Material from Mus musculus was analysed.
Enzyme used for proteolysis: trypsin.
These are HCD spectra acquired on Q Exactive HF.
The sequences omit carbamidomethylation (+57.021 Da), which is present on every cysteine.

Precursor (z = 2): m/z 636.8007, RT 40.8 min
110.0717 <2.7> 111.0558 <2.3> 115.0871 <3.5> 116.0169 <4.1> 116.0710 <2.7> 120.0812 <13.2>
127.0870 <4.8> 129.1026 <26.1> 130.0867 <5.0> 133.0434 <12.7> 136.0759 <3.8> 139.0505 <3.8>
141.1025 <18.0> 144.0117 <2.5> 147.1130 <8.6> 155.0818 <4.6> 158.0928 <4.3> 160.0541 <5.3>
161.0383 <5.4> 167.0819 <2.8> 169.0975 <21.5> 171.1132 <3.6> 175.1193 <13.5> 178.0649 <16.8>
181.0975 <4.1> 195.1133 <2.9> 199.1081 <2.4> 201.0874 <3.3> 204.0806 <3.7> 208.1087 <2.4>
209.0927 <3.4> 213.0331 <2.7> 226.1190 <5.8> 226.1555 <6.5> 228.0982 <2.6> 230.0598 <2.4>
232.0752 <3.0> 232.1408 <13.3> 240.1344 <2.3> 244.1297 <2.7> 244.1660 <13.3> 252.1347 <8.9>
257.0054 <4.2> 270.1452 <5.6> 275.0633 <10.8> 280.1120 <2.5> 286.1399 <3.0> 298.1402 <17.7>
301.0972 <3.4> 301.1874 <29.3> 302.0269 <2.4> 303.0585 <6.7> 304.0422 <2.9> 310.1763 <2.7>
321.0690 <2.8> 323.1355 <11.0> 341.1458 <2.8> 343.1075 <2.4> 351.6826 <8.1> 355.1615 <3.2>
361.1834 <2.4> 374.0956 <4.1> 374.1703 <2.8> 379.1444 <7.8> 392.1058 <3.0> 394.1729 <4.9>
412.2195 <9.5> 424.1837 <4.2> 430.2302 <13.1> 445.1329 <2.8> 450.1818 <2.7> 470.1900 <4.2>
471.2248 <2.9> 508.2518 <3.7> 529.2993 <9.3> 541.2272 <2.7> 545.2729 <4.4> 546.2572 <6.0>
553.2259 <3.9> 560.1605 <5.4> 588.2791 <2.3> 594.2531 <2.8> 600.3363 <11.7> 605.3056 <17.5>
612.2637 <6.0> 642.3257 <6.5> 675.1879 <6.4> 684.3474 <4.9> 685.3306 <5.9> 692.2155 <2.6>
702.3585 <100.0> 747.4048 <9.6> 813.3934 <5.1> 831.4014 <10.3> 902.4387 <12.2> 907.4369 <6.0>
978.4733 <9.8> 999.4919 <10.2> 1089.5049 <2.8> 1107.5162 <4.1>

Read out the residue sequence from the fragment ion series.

Neutral mass 1271.587 Da (precursor m/z 636.8007, 2+).

We read the y series from the C-terminus, starting from water plus a proton (19.018):
y1 175.1193: +156.1015 = R
y2 232.1408: +57.0215 = G
y3 361.1834: +129.0426 = E
y4 508.2518: +147.0684 = F
y5 605.3056: +97.0538 = P
y6 702.3585: +97.0529 = P
y7 831.4014: +129.0429 = E
y8 902.4387: +71.0373 = A
y9 999.4919: +97.0532 = P
Going from the last y ion to the whole peptide (MH+): 273.10 = possibly C(+57.02) + L/I, or S + W

These singly charged ions give only part of the sequence: <gap 273.10>PAEPPFEGR.

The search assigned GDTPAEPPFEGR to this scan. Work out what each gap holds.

GDT accounts for the 273.10 gap (calc. 273.096).
Total: 1271.578 Da calculated, 1271.587 Da from the precursor.

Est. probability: 99%
Assignments: y(6)+ at 702.3585, PAE internal at 298.1402, y(5)+ at 605.3056, y(1)+ at 175.1193, y(2)+ at 232.1408, immonium F at 120.0812, y(8)+ at 902.4387, y(7)+ at 831.4014, y(9)+ at 999.4919, TPA-H2O internal at 252.1347, y(6)++ at 351.6826, y(6)-NH3+ at 685.3306, TPA internal at 270.1452, y(7)-H2O+ at 813.3934, y(6)-H2O+ at 684.3474, y(1)-NH3+ at 158.0928, b(5)-H2O+ at 424.1837, b(6)-H2O+ at 553.2259, y(4)+ at 508.2518, EPPF internal at 471.2248, PFE internal at 374.1703, y(3)+ at 361.1834, y(5)-NH3+ at 588.2791